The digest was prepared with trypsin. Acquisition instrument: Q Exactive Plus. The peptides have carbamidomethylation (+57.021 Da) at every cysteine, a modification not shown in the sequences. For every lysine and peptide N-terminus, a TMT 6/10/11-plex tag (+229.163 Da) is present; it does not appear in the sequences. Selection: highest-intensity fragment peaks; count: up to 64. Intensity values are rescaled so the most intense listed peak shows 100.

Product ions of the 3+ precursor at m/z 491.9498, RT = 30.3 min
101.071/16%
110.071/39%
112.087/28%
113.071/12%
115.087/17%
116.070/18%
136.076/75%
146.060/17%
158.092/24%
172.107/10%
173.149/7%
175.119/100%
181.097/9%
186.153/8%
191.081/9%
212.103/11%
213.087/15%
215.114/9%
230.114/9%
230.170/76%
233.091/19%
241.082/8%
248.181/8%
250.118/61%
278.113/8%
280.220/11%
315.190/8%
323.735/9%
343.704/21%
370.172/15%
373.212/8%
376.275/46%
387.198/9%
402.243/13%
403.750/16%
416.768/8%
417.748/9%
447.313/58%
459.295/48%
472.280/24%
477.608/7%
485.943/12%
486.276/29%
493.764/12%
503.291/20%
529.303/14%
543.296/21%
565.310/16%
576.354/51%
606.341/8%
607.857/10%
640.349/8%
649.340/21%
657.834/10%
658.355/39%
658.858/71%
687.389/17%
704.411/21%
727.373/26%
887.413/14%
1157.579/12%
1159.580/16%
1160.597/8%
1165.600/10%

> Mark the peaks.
{"175.12": "y1", "402.24": "y4", "503.29": "y5", "640.35": "y6", "887.41": "y8", "417.75": "b3 2+", "486.28": "b4 2+", "565.31": "b6 2+", "158.09": "y1-NH3", "215.11": "y2-NH3", "485.94": "p-H2O 3+", "110.07": "immonium H", "112.09": "immonium R-NH3", "230.17": "intact tag"}

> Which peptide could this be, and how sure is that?
KSCHTGLGR
Match confidence: 99%

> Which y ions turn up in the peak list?
y1, y4, y5, y6 and y8.

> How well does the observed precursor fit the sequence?
The m/z calculates to 491.9502, so the error is -0.8 ppm.

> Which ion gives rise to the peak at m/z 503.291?
m/z 503.291 corresponds to y5, i.e. the last 5 residues (TGLGR), charge 1+.

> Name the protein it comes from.
Lactotransferrin (LTF, P24627), residues 132 to 140; the same sequence is also encoded elsewhere (other genes: 7).